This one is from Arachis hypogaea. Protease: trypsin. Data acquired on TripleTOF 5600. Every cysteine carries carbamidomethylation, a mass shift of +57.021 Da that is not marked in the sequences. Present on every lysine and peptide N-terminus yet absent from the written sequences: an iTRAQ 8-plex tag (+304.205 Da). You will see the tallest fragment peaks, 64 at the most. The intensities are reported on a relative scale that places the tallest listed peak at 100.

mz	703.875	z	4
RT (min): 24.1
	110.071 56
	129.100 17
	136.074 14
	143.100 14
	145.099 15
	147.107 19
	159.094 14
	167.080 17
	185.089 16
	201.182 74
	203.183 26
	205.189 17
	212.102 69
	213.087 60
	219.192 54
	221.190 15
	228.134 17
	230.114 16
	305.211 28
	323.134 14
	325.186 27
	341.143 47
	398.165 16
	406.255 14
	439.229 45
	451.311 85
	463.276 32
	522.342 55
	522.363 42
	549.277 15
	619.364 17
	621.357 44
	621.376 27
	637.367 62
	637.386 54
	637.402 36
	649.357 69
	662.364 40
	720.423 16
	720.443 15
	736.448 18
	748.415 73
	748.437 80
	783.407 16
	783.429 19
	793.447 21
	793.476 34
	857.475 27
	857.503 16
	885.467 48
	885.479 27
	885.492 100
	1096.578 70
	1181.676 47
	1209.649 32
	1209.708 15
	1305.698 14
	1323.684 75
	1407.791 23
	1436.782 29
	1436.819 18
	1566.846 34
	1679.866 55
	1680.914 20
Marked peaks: imm. H (110.07) | imm. W (159.09) | internal PN (212.10) | internal PD (213.09) | internal NI (228.13) | tag ion (305.21) | internal ENP-H2O (323.13) | internal PNI (325.19) | internal ENP (341.14) | internal PDQG (398.17) | b1 (406.26) | internal PNIN (439.23) | y1 (451.31) | b2 (463.28) | y2 (522.36) | y3-H2O (619.36) | a3 (621.36) | y3 (637.39) | b3 (649.36) | b9²⁺ (662.36) | y4 (736.45) | b4 (748.44) | b11²⁺ (783.43) | y5 (793.48) | b5 (885.49) | b7 (1096.58) | b8 (1209.65) | b9-H2O (1305.70) | b10 (1436.78) | b12 (1679.87)
Rank 1: TGWVHPNINLENPDQGVDAK
Chance of being right: 0.99
Other candidates: none found
Theoretical neutral mass: 2811.4765 Da | Matched intensity: 55% | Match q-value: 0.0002 | Observed mass: 2811.471 Da | Residues the ladder does not order: P6-N7, P13-Q15